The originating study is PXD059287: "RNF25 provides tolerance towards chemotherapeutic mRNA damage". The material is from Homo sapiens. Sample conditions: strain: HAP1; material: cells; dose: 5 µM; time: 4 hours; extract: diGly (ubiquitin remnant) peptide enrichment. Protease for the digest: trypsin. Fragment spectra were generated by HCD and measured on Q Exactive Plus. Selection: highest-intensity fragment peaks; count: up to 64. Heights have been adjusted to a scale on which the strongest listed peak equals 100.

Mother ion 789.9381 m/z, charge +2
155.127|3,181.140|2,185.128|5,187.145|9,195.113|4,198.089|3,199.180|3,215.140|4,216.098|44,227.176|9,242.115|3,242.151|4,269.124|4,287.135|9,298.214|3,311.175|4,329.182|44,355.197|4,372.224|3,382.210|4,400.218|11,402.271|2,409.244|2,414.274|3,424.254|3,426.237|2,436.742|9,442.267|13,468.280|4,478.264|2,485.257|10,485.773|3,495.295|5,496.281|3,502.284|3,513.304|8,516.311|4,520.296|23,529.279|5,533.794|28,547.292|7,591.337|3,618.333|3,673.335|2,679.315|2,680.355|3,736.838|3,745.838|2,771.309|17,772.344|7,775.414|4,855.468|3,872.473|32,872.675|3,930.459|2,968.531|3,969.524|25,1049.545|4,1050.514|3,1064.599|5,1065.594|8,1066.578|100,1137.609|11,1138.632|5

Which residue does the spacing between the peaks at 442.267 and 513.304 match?
The residue matching the gap of 71.037 is alanine (A), residue mass 71.037.

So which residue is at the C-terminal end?
Lysine, i.e. K.

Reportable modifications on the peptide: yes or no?
Yes, report a heavy SILAC label on K16.

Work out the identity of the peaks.
155.127: y1 +K[+8.0142] | 520.296: y5 | 591.337: y6 +A | 775.414: y8 +PS | 872.473: y9 +P | 436.742: y9 2+ | 969.524: y10 +P | 1066.578: y11 +P | 533.794: y11 2+ | 1137.609: y12 +A | 216.098: b2 +SQ | 329.182: b3 +L | 442.267: b4 +L | 513.304: b5 +A | 1049.545: y11-NH3 | 198.089: b2-H2O | 311.175: b3-H2O | 424.254: b4-H2O | 495.295: b5-H2O | 496.281: b5-NH3 | 1138.632: b12-H2O | 414.274: a4 | 185.128: int(LA) | 195.113: int(PP) | 199.180: int(LL-CO) | 227.176: int(LL) | 242.151: int(QL) | 269.124: int(PGN) | 298.214: int(LLA) | 547.292: int(PPPPSA)

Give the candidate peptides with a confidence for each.
1) SQLLAPPPPSAPPGNK[+8.0142] [0.99]